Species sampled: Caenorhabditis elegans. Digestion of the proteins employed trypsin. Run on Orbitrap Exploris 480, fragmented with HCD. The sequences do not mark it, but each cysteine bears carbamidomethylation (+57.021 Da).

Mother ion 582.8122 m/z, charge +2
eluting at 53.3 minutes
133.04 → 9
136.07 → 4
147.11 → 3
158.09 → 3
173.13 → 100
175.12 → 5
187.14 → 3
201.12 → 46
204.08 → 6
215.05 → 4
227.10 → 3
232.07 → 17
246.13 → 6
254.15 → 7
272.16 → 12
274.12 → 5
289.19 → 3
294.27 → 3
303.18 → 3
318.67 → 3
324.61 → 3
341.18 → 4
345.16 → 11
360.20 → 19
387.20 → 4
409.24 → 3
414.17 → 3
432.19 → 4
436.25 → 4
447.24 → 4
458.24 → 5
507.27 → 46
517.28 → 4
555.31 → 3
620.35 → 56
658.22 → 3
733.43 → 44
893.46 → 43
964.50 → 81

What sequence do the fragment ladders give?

The precursor m/z of 582.8122 at charge 2+ translates to a neutral mass of 1163.610 Da.

We read the y series from the C-terminus, starting from water plus a proton (19.018):
y1 175.12: +156.10 = R
y ion 303.18: +128.06 = a gap that could be Q, or A + G
y ion 360.20: +57.02 = G
y ion 507.27: +147.07 = F
y ion 620.35: +113.08 = L/I
y ion 733.43: +113.08 = L/I
y ion 893.46: +160.03 = C(+57.02)
y ion 964.50: +71.04 = A
Mass difference, last y ion to MH+: 200.12 = a gap that could be L/I + S, or T + V

b series, read from the N-terminus, beginning at a proton (1.007):
b2 201.12: +200.11 = a gap that could be L/I + S, or T + V
b3 272.16: +71.04 = A
b4 432.19: +160.03 = C(+57.02)

Combined: (200.11 Da)ACLLFG(128.06 Da)R. These steps give only the mass of each gap. L is written for L/I.

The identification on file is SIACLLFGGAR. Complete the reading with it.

Gap 200.11 -> SI (200.116)
Gap 128.06 -> GA (128.059)
Peptide mass: 1163.612 Da (calculated).

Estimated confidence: confident, 99%
Matched peaks:
immonium C(cam) 133.04
y1-17 158.09
a2 173.13
y1 175.12
b2 201.12
internal AC-28 204.08
internal AC 232.07
internal CL-28 246.13
b3-18 254.15
b3 272.16
internal CL 274.12
y3 303.18
internal IAC 345.16
y4 360.20
internal CLL 387.20
b4 432.19
y8(2+) 447.24
internal IACL 458.24
y5 507.27
y6 620.35
y7 733.43
y8 893.46
y9 964.50